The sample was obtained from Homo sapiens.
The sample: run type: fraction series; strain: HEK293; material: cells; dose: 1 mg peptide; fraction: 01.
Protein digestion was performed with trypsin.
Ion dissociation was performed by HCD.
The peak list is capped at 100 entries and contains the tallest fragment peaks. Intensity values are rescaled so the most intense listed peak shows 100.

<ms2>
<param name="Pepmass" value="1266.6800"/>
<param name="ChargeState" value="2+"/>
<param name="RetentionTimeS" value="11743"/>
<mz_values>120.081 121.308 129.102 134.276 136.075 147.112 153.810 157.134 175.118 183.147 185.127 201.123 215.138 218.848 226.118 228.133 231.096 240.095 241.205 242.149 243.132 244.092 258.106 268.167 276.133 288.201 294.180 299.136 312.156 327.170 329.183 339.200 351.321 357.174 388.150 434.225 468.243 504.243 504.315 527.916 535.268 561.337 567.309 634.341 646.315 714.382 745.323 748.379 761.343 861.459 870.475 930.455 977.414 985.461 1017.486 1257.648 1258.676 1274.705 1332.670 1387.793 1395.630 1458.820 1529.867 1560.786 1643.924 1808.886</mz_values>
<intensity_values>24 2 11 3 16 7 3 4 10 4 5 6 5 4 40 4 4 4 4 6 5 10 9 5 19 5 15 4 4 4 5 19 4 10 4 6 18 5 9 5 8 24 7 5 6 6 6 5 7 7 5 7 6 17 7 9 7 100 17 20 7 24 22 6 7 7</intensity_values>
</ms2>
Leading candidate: QDIFQEQLAAIPEFLNIGPLFK via the M+1 peak (90%)
Cleavages seen: 12 of 21 | Source protein: Coatomer subunit gamma-2 (COPG2, Q9UBF2) | Residues: 608-629 | Species: Homo sapiens | Measured neutral mass: 2531.345 Da (M+1 peak)
Peaks accounted for: 147.11: y1, 294.18: y2, 504.32: y4, 561.34: y5, 1274.71: y11, 1387.79: y12, 1458.82: y13, 1529.87: y14, 244.09: b2, 357.17: b3, 504.24: b4, 761.34: b6, 1257.65: b11, 129.10: y1-H2O, 985.46: b8-NH3, 329.18: a3, 157.13: internal LA-CO, 185.13: internal LA, 228.13: internal LN, 240.10: internal QE-H2O, 242.15: internal QL, 258.11: internal QE, 276.13: internal FQ, 714.38: internal PEFLNI, 120.08: immonium F